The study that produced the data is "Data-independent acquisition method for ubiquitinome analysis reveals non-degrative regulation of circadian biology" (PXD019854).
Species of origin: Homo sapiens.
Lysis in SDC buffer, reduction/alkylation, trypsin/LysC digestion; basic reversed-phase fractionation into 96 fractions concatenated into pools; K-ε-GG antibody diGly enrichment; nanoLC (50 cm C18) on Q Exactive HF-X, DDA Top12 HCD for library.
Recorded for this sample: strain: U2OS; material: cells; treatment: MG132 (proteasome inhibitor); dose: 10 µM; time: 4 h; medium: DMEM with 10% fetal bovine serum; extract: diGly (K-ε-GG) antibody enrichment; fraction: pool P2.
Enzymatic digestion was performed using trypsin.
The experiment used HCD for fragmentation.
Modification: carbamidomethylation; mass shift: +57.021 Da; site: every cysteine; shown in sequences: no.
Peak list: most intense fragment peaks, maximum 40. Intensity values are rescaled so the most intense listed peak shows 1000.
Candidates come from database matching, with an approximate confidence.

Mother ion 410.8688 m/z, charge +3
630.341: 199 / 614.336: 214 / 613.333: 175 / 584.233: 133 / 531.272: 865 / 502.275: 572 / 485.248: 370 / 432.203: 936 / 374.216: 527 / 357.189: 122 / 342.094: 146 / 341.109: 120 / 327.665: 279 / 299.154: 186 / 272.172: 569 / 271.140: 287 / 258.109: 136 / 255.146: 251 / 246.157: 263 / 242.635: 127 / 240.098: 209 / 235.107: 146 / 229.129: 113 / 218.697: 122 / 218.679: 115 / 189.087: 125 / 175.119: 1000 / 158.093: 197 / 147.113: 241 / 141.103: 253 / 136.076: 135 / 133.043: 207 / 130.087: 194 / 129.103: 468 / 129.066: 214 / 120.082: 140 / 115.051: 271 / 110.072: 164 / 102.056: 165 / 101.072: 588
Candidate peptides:
* QDDK[+114.0429]VVCPR (prob. 99%)
Modified residues: a diglycine remnant of ubiquitin on K4
Chemical formula: C49H83N17O18S
Monoisotopic mass: 1229.5823 Da
Error: +1.9 ppm
Matched intensity: 48%
Bonds covered: 5 of 8
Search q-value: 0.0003
Protein: E3 ubiquitin-protein transferase MAEA (MAEA, Q7L5Y9)
Location: 372-380
Taxon: Homo sapiens
Measured neutral mass: 1229.585 Da
Peak assignments: 175.12 = y1 | 272.17 = y2 | 432.20 = y3 | 531.27 = y4 | 630.34 = y5 | 158.09 = y1-NH3 | 255.15 = y2-NH3 | 485.25 = y7-H2O++ | 341.11 = b3-H2O | 342.09 = b3-NH3 | 584.23 = b4-NH3 | 101.07 = a1 | 133.04 = Imm-C(cam)